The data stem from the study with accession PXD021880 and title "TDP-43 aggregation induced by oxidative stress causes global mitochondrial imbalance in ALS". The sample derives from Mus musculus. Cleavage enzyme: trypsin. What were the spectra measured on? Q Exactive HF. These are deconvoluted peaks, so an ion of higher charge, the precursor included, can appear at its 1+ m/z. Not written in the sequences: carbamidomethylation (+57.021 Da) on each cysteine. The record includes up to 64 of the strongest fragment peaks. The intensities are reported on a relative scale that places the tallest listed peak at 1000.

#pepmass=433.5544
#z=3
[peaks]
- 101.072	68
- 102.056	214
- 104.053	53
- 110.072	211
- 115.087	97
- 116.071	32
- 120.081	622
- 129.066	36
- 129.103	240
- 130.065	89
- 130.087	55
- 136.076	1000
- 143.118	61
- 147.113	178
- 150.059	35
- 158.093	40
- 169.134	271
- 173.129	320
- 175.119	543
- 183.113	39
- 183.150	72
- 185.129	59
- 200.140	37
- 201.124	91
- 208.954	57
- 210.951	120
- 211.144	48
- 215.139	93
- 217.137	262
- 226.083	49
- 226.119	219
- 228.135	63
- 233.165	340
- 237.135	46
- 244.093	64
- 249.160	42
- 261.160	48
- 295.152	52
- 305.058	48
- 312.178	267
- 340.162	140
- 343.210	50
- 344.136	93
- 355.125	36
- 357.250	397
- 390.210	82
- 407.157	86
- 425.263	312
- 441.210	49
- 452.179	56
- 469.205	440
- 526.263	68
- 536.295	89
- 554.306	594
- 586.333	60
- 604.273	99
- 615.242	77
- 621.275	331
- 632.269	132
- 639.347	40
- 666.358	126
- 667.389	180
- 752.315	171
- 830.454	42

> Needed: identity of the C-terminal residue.
Arginine (R).

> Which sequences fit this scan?
PQNEYIELHR
Certainty: 99%
Not ruled out: -

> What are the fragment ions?
175.119,y1
312.178,y2
425.263,y3
554.306,y4
667.389,y5
830.454,y6
226.119,b2
340.162,b3
469.205,b4
632.269,b5
158.093,y1-NH3
295.152,y2-NH3
536.295,y4-H2O
452.179,b4-NH3
615.242,b5-NH3
441.210,a4
604.273,a5
226.083,internal NE-H2O
244.093,internal NE
407.157,internal NEY
101.072,imm. Q
102.056,imm. E
110.072,imm. H
136.076,imm. Y

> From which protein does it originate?
Ribosome biogenesis protein NSA2 homolog (Nsa2, Q9CR47), residues 2 to 11.

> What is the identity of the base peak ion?
m/z 136.076 = imm. Y; the immonium ion of tyrosine.

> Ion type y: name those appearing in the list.
y1, y2, y3, y4, y5 and y6.

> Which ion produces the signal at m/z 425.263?
m/z 425.263 = y3; the last 3 residues (LHR), charge 1+.